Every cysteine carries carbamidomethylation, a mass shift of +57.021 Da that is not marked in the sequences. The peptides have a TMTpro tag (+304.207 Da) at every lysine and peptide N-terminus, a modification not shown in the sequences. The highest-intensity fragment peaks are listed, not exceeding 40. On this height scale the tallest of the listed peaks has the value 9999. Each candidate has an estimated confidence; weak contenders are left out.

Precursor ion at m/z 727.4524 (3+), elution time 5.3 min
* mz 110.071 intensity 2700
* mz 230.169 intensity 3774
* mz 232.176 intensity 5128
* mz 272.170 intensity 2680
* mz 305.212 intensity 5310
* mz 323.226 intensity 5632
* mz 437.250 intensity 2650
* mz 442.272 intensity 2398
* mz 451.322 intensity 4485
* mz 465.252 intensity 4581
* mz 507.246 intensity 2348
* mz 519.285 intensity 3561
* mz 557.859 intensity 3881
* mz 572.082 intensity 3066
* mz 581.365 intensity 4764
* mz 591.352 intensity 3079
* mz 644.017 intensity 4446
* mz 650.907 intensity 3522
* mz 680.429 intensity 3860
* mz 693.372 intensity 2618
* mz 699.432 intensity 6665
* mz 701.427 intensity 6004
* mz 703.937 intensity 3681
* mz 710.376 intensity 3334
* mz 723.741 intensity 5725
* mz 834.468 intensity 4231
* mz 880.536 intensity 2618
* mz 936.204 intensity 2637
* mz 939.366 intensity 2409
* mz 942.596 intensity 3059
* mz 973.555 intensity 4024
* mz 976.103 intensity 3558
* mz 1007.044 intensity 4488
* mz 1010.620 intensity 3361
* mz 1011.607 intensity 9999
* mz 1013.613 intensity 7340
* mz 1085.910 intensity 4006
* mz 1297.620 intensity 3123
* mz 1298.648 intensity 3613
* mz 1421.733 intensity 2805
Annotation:
y1	451.32
y3	680.43
y5	880.54
b2	581.37
b4²⁺	557.86
b6²⁺	650.91
b7²⁺	701.43
tag ion	305.21
Proposed peptide: YITKSVTVTQK
Match confidence: very high
Chemical formula: C81[13C]21H173N17[15N]6O27 | Monoisotopic mass: 2179.3398 Da | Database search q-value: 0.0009 | Organism: Homo sapiens | Measured neutral mass: 2179.335 Da

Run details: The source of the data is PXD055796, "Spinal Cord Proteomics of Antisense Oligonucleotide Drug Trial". The analysed material came from Homo sapiens. The sample: run type: fraction series; material: spinal cord tissue; extract: high-pH reversed-phase peptide fraction; fraction: 43. Proteolytic enzyme: trypsin. The instrument was Orbitrap Astral, and the fragmentation method was HCD.